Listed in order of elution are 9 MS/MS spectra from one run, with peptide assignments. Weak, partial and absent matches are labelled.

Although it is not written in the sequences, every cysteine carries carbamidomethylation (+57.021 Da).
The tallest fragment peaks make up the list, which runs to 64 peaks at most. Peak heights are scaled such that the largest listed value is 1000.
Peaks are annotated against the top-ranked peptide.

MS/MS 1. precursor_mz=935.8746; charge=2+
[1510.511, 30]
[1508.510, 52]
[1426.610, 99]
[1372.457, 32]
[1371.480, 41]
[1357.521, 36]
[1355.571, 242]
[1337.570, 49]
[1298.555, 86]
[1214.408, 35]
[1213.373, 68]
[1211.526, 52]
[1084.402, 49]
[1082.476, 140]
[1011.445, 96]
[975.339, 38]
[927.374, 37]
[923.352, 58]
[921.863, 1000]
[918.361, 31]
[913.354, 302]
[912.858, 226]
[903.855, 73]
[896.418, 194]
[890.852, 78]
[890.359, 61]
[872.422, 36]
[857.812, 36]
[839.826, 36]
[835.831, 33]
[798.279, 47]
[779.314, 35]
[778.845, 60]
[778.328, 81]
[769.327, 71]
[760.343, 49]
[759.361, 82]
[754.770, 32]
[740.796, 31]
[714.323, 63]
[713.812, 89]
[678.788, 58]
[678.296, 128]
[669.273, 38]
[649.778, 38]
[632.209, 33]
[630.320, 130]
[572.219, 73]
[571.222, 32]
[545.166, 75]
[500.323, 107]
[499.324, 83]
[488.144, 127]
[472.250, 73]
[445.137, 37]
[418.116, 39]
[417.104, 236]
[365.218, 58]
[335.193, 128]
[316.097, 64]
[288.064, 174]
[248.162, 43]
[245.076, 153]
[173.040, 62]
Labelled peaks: 248.16 (y2) | 335.19 (y3) | 472.25 (y4) | 630.32 (y6) | 759.36 (y7) | 896.42 (y8) | 1011.45 (y9) | 1082.48 (y10) | 1211.53 (y11) | 1298.56 (y12) | 649.78 (y12^2) | 1355.57 (y13) | 678.30 (y13^2) | 1426.61 (y14) | 713.81 (y14^2) | 778.33 (y15^2) | 316.10 (b3) | 445.14 (b4) | 975.34 (b10) | 1337.57 (y13-H2O) | 769.33 (y15-H2O^2) | 927.37 (parent-NH3^2)
Best match: M(+15.99)AD(-18.01)EAGSEADHEGTHSTK (0.75); M(+15.99)ADE(-18.01)AGSEADHEGTHSTK (0.10); another sequence or form (0.15)

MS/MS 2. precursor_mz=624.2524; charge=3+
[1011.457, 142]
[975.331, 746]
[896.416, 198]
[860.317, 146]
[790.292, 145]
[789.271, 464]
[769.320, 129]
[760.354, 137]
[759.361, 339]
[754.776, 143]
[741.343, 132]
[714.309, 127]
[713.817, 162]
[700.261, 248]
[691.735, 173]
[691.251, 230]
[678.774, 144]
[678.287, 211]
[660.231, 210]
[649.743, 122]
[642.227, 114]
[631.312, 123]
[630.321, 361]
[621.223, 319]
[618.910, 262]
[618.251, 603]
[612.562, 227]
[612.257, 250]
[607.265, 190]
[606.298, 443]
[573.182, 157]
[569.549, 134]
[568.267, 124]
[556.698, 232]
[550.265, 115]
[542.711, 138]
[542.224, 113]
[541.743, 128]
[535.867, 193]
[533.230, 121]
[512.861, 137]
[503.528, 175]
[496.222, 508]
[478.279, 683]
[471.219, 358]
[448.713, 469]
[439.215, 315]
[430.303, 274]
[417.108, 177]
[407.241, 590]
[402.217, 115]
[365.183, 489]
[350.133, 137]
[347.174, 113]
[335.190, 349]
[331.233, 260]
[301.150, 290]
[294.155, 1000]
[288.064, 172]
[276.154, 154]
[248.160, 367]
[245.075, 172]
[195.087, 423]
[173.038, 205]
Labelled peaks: 248.16 (y2) | 335.19 (y3) | 630.32 (y6) | 759.36 (y7) | 896.42 (y8) | 448.71 (y8^2) | 1011.46 (y9) | 541.74 (y10^2) | 678.29 (y13^2) | 713.82 (y14^2) | 769.32 (y15^2) | 660.23 (b7) | 789.27 (b8) | 860.32 (b9) | 975.33 (b10) | 556.70 (b11^2) | 621.22 (b12^2) | 649.74 (b13^2) | 700.26 (b14^2) | 741.34 (y7-H2O) | 533.23 (y10-NH3^2) | 642.23 (b7-H2O) | 691.25 (b14-H2O^2) | 618.25 (parent-H2O^3)
Best match: M(+15.99)ADE(-18.01)AGSEADHEGTHSTK (0.55); M(+15.99)AD(-18.01)EAGSEADHEGTHSTK (0.30); another sequence or form (0.15)

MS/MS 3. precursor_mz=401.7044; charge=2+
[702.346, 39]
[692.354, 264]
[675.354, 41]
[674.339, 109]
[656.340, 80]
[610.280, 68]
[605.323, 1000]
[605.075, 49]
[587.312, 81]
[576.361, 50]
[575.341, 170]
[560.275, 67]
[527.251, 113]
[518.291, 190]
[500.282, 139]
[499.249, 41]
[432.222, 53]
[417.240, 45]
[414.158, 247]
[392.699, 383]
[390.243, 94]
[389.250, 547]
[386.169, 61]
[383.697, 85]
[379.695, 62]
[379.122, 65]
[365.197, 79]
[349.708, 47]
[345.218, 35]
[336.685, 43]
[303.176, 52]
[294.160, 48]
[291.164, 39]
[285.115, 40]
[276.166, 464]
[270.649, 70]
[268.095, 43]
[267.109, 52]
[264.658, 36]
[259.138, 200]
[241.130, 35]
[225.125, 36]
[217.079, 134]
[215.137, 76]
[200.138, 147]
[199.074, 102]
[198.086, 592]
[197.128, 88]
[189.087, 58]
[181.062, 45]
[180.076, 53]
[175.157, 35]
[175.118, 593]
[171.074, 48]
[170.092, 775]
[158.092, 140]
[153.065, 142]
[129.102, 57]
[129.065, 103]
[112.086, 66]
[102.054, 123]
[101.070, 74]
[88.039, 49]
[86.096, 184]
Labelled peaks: 175.12 (y1) | 276.17 (y2) | 389.25 (y3) | 518.29 (y4) | 605.32 (y5) | 674.34 (y6) | 198.09 (b2) | 285.12 (b3) | 414.16 (b4) | 158.09 (y1-NH3) | 259.14 (y2-NH3) | 500.28 (y4-H2O) | 587.31 (y5-H2O) | 294.16 (y5-H2O^2) | 656.34 (y6-H2O) | 180.08 (b2-H2O) | 181.06 (b2-NH3) | 267.11 (b3-H2O) | 268.10 (b3-NH3) | 610.28 (b6-H2O) | 101.07 (a1) | 170.09 (a2) | 392.70 (parent-H2O^2) | 189.09 (int(SE-CO)) | 197.13 (int(IT-H2O)) | 215.14 (int(IT)) | 217.08 (int(SE)) | 86.10 (imm. L/I) | 102.05 (imm. E) | 112.09 (imm. R-NH3)
Best match: QS(-18.01)SEITR (0.85); another sequence or form (0.15)
Chemical formula: C32H55N11O13 | Monoisotopic mass: 801.3981 Da | Order taken from the database: none

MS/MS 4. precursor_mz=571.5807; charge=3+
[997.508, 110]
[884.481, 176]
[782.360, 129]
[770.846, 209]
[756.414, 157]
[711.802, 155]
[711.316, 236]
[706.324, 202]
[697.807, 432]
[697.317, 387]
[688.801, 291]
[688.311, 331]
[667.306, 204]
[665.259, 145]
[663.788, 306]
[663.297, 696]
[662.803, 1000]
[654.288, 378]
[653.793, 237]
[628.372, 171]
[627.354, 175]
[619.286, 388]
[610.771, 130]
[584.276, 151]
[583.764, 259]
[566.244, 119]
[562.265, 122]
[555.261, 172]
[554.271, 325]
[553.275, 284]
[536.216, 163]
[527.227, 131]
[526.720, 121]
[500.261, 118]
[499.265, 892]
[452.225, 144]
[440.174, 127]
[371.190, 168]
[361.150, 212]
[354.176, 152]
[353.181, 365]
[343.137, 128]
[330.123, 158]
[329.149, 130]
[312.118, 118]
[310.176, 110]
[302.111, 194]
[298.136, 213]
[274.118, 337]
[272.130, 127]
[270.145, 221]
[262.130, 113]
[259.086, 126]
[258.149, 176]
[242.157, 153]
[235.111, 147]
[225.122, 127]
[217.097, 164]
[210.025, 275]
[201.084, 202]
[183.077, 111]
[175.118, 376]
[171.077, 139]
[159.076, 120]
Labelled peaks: 175.12 (y1) | 452.23 (y3) | 553.28 (y4) | 667.31 (y5) | 583.76 (y9^2) | 619.29 (y10^2) | 662.80 (y11^2) | 697.32 (y12^2) | 770.85 (y13^2) | 610.77 (y10-NH3^2) | 653.79 (y11-H2O^2) | 654.29 (y11-NH3^2) | 688.31 (y12-H2O^2) | 688.80 (y12-NH3^2) | 302.11 (b3-H2O)
Best match: GDFS(-18.01)SANNRDNTYNR (0.70); GDFSS(-18.01)ANNRDNTYNR (0.10); another sequence or form (0.20)

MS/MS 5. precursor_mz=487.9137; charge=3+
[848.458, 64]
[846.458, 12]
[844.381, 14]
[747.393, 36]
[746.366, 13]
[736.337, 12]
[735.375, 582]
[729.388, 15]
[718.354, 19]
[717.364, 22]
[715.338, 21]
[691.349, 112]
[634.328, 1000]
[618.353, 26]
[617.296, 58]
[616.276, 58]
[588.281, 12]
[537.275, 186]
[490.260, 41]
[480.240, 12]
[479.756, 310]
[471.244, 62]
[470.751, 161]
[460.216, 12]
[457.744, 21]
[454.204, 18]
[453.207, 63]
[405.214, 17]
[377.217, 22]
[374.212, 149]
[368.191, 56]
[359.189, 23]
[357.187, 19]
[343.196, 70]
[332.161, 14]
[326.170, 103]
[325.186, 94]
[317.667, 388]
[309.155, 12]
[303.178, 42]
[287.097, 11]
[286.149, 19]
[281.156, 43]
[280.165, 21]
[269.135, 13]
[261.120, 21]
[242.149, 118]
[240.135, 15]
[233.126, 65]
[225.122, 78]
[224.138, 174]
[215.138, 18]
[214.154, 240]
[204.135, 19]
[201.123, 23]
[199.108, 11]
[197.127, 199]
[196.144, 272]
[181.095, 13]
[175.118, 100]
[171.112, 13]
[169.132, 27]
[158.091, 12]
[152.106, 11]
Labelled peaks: 204.14 (y2) | 490.26 (y5) | 618.35 (y6) | 747.39 (y7) | 846.46 (y8) | 242.15 (b2) | 453.21 (b4) | 616.28 (b5) | 715.34 (b6) | 844.38 (b7) | 729.39 (y7-H2O) | 224.14 (b2-H2O) | 225.12 (b2-NH3) | 214.15 (a2)
Best match: QIND(-18.01)YVEKGTQGK (0.85); another sequence or form (0.15)
Chemical formula: C63H100N18O22 | Monoisotopic mass: 1460.7260 Da | Order taken from the database: Q1-I2, N3-D4, G9-Q11, G12-K13

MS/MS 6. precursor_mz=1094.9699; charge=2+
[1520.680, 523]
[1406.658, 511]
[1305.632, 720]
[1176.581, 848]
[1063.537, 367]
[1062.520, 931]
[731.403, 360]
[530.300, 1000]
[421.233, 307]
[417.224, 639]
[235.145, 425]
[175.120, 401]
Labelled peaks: 175.12 (y1) | 417.22 (y3) | 530.30 (y4) | 1062.52 (y9) | 1176.58 (y10) | 1305.63 (y11) | 1406.66 (y12) | 1520.68 (y13) | 235.15 (a2)
Best match: VYCDMNTENGGW(+31.99)TVIQNR (0.35); another sequence or form (0.65)

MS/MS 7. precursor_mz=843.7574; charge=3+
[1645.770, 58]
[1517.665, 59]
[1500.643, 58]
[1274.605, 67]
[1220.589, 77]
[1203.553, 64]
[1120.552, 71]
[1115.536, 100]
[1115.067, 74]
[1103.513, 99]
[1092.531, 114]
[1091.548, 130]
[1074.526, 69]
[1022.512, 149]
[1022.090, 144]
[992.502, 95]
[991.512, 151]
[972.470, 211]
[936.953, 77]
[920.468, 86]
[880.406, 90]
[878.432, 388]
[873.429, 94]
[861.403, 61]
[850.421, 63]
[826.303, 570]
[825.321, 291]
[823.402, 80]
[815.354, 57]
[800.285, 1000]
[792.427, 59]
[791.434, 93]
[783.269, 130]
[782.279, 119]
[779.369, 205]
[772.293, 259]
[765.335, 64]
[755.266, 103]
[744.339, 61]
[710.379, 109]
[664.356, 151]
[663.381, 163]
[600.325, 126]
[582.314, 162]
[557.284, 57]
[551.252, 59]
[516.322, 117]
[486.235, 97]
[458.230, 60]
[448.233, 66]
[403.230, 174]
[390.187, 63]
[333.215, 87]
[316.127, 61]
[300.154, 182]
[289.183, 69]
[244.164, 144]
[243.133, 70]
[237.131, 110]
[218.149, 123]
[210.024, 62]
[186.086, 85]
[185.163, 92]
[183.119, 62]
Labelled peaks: 333.22 (y3) | 448.23 (y4) | 710.38 (y6) | 873.43 (y7) | 1274.61 (y11) | 1645.77 (y14) | 823.40 (y14^2) | 936.95 (y16^2) | 972.47 (y17^2) | 1115.07 (y19^2) | 300.15 (b3) | 486.24 (b4) | 557.28 (y9-NH3^2)
Best match: GLEWVANIKQDGSEKYYVDSVK picked at isotope +1 (0.90)
Chemical formula: C114H174N28O37 | Monoisotopic mass: 2527.2595 Da | Order taken from the database: G1-E3, N7-I8, K9-D11, G12-K15, Y17-V18, S20-K22

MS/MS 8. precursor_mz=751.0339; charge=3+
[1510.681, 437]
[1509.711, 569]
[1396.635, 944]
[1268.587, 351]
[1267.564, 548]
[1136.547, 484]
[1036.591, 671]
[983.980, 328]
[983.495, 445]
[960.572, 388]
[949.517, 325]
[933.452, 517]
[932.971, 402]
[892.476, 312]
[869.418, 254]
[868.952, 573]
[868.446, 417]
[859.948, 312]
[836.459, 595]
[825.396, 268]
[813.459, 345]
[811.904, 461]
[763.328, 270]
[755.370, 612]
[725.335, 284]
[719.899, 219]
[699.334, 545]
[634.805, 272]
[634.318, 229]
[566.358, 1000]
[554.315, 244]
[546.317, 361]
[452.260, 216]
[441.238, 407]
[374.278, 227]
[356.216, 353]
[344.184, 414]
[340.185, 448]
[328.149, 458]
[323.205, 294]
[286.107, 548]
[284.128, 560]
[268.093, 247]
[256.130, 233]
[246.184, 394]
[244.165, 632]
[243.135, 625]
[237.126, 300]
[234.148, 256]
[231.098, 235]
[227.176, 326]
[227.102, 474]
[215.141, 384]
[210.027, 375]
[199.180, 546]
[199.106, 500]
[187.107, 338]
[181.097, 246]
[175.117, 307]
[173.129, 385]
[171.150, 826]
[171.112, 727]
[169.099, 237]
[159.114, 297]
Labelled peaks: 246.18 (y2) | 374.28 (y3) | 546.32 (y5) | 892.48 (y7) | 1136.55 (y9) | 1396.64 (y11) | 1509.71 (y12) | 755.37 (y12^2) | 811.90 (y13^2) | 868.45 (y14^2) | 932.97 (y15^2) | 983.50 (y16^2) | 859.95 (y14-NH3^2) | 256.13 (int(GPT)) | 328.15 (int(PTE)) | 356.22 (int(ELL)) | 554.32 (int(PTELL)) | 868.95 (y14^2+i)
Best match: MGPTELLIEMEDW(+31.99)KGDKVK (0.80); another sequence or form (0.20)

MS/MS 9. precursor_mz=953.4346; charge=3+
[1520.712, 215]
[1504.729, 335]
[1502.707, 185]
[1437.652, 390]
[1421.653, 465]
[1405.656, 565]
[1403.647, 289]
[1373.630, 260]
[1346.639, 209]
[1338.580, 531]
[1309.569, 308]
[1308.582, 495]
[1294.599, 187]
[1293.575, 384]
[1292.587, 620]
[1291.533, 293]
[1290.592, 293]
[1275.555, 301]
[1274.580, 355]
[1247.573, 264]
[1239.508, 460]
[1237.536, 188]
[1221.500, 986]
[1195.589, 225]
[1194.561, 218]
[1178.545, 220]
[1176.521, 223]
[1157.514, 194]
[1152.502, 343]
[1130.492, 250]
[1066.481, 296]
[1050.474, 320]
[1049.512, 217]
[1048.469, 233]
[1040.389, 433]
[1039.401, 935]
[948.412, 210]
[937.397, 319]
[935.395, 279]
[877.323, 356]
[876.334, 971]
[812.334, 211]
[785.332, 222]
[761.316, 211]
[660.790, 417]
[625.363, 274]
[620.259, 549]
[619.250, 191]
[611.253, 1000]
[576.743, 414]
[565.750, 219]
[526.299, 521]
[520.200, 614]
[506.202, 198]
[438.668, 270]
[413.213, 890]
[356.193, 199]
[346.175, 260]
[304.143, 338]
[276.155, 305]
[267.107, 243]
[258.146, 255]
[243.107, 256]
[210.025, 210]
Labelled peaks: 276.16 (y2) | 1292.59 (y12) | 1421.65 (y13) | 1274.58 (y23^2) | 1176.52 (b22^2) | 258.15 (y2-H2O) | 1275.56 (y12-NH3) | 1403.65 (y13-H2O) | 1294.60 (y24-NH3^2)
Best match: HNGWKTEHLASSSEDSTTPSAQTQEK picked at isotope +2 (0.20); HNGWKTEHLASSSEDSTTPSAQTQ(+0.98)EK picked at isotope +1 (0.20); HN(+0.98)GWKTEHLASSSEDSTTPSAQTQEK picked at isotope +1 (0.05); another sequence or form (0.55)

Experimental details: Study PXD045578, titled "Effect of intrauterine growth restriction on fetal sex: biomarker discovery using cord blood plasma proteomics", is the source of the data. The biological material was derived from Homo sapiens. Sample conditions: material: cord blood plasma. Digest: trypsin. Instrument: Orbitrap Fusion Lumos; fragmentation: HCD.